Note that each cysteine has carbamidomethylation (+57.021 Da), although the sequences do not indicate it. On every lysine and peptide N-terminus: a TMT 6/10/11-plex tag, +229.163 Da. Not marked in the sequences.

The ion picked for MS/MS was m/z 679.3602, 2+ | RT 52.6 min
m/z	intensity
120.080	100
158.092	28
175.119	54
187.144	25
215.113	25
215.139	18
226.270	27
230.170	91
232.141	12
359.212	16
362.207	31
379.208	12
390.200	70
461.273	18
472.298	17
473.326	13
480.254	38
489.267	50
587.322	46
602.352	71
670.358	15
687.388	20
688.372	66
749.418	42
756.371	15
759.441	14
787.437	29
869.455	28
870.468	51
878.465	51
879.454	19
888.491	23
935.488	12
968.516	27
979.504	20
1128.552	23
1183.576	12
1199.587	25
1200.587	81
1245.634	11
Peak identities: y1 +R 175.119, y2 +G 232.141, y3 +F 379.208, y4 +T 480.254, y6 +FE 756.371, y7 +L 869.455, y8 +V 968.516, b1 +C 390.200, b2 +V 489.267, b3 +L 602.352, b4 +F 749.418, b5 +E 878.465, b6 +T 979.504, y1-NH3 158.092, y2-NH3 215.113, a1 362.207, a2 461.273, precursor-H2O 2+ 670.358, F immonium 120.080, tag ion 230.170
Shortlist:
  CVLFETFGR - 99%
Modifications: only the fixed ones; Elemental formula: C59[13C]4H97N14[15N]O16S; Calculated monoisotopic mass: 1356.7063 Da; Bond coverage: 8 of 8; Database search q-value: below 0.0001; Species: Homo sapiens; Precursor neutral mass: 1356.706 Da; Order taken from the database: none

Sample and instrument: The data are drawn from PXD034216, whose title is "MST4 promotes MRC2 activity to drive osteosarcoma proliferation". Sample from Homo sapiens. Conditions of this sample: strain: SaOS-2; material: osteosarcoma cells; tmt mix: MST4 overexpression and empty vector control, three replicates each. Proteins were subjected to digestion with trypsin. The fragmentation method was HCD, and the measurements were made on Orbitrap Fusion.